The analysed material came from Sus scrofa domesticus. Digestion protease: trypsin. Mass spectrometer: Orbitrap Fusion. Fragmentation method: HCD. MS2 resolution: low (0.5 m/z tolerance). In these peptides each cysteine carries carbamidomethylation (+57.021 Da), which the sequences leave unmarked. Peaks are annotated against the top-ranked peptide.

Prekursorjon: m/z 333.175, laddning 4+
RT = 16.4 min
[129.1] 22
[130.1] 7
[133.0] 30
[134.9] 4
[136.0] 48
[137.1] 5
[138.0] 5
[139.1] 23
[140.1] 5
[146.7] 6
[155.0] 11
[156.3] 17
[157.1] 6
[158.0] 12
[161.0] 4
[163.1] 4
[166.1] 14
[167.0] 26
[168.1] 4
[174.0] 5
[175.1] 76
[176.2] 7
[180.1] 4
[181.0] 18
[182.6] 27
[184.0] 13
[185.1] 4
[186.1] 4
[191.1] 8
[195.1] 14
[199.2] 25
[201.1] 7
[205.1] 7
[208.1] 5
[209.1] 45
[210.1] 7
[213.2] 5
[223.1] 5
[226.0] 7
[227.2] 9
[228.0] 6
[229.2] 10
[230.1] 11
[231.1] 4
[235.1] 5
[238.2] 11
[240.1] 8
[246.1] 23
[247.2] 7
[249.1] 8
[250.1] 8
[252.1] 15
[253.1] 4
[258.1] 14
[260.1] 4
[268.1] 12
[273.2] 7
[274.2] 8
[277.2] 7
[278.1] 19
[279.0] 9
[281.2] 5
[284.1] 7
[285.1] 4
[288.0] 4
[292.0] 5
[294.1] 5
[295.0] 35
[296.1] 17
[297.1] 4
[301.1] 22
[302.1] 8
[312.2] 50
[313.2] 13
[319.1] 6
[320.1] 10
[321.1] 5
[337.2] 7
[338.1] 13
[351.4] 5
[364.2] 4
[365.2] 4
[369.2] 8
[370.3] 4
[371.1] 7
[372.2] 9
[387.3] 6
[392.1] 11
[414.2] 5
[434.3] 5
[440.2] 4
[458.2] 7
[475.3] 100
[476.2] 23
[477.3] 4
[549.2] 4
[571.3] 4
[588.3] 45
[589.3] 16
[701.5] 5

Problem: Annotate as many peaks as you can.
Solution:
* 175.1 = y1 +R
* 312.2 = y2 +H
* 475.3 = y3 +Y
* 588.3 = y4 +L
* 701.5 = y5 +L
* 372.2 = b3 +NKE
* 158.0 = y1-NH3
* 295.0 = y4++ or y2-NH3
* 136.0 = Imm-Y
* 476.2 = y3 isotope
* 589.3 = y4 isotope

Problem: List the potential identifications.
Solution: NKEPCLLYHR - 0.99

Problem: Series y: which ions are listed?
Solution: y1, y2, y3, y4 and y5.

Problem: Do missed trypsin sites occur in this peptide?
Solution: The sequence shows 1: after K2.

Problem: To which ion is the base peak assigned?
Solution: The peak at m/z 475.3 belongs to y3, i.e. the last 3 residues (YHR), charge 1+.